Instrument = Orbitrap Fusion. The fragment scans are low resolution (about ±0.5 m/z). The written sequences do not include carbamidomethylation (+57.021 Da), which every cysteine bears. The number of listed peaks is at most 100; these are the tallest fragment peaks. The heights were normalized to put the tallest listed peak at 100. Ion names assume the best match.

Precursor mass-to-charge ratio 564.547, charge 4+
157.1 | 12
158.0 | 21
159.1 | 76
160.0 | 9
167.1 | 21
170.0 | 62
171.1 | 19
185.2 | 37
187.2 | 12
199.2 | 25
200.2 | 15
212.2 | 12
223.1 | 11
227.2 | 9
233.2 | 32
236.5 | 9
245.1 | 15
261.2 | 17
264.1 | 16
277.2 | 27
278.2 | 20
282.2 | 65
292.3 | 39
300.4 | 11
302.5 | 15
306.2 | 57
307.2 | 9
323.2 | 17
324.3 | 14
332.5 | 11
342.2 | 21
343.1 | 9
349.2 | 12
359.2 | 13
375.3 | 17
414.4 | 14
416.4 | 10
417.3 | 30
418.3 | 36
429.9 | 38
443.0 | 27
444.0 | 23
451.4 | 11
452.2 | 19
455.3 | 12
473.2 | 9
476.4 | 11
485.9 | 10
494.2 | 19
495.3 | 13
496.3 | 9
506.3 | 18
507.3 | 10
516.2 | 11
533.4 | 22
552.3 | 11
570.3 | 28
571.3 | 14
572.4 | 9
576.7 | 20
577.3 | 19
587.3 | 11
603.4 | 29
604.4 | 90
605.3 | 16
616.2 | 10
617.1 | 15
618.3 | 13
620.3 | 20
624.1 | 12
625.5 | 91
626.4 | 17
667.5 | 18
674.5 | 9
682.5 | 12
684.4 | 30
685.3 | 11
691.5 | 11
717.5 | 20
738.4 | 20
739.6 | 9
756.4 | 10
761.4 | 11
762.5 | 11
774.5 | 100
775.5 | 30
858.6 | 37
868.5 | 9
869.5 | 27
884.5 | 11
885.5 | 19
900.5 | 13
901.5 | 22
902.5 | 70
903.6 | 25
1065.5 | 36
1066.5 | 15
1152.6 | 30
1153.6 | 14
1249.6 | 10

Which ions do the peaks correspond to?
185.2 -> y1; 282.2 -> y2; 418.3 -> y3; 604.4 -> y4; 717.5 -> y5; 774.5 -> y6; 902.5 -> y7; 1065.5 -> y8; 1152.6 -> y9; 1249.6 -> y10; 625.5 -> y10++; 682.5 -> y11++; 323.2 -> b2; 552.3 -> b9++; 884.5 -> y7-H2O; 885.5 -> y7-NH3; 306.2 -> b2-NH3; 159.1 -> imm W; 605.3 -> y4 isotope; 775.5 -> y6 isotope; 903.6 -> y7 isotope; 1066.5 -> y8 isotope; 1153.6 -> y9 isotope

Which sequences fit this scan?
WK[Label:13C(6)15N(2)]PPM[Oxidation]IDNPSYQGIWK[Label:13C(6)15N(2)]PR[Label:13C(6)15N(4)]
Probability correct: 0.99
Other candidates: none close